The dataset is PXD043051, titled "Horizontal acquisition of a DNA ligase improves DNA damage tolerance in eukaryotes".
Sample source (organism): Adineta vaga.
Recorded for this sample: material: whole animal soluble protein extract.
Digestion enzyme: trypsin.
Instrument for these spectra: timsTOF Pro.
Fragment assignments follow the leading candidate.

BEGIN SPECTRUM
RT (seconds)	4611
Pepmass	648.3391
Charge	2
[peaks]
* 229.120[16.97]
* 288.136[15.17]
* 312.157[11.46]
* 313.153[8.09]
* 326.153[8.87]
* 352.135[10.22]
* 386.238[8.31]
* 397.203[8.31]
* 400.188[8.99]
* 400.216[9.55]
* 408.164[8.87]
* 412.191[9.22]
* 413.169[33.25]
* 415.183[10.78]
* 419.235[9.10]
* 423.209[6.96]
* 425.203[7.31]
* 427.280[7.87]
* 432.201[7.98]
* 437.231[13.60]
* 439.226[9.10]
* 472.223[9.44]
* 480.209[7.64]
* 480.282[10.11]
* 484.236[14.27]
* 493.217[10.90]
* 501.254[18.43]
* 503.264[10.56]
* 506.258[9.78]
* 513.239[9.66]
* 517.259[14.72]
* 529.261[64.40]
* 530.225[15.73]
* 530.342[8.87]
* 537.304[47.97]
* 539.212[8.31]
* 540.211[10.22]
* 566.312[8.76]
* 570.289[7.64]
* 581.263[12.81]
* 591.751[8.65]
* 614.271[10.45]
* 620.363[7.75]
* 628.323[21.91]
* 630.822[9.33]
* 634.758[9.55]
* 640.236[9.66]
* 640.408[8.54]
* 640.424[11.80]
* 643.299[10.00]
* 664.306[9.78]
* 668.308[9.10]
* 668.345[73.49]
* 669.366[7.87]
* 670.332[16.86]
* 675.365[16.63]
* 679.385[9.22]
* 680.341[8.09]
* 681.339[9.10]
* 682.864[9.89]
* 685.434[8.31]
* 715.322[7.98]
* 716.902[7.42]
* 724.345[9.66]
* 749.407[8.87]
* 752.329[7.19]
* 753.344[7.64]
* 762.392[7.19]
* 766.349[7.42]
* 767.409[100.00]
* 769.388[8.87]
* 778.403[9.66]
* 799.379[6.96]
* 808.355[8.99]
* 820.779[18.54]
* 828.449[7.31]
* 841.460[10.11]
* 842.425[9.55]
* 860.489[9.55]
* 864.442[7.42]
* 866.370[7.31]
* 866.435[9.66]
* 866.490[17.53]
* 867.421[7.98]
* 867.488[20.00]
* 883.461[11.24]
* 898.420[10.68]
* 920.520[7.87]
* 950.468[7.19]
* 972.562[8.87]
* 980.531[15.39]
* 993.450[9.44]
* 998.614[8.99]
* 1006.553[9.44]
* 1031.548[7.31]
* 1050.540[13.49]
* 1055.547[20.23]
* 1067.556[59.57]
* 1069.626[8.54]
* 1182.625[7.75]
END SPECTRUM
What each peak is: 480.282: y4; 537.304: y5; 668.345: y6; 767.409: y7; 866.490: y8; 980.531: y9; 1067.556: y10; 229.120: b2; 529.261: b5; 628.323: b6; 1050.540: y10-NH3; 413.169: b4-NH3; 799.379: b8-NH3; 288.136: internal VMG; 352.135: internal MGY; 400.216: internal SNVV
Proposed sequence: DISNVVMGYIGK
Probability correct: 99%
Monoisotopic mass: 1294.6591 Da; Precursor error: +3.5 ppm; Bonds covered: 7 of 11; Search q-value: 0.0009; Stretches of unproven order: D1-I2, Y9-K12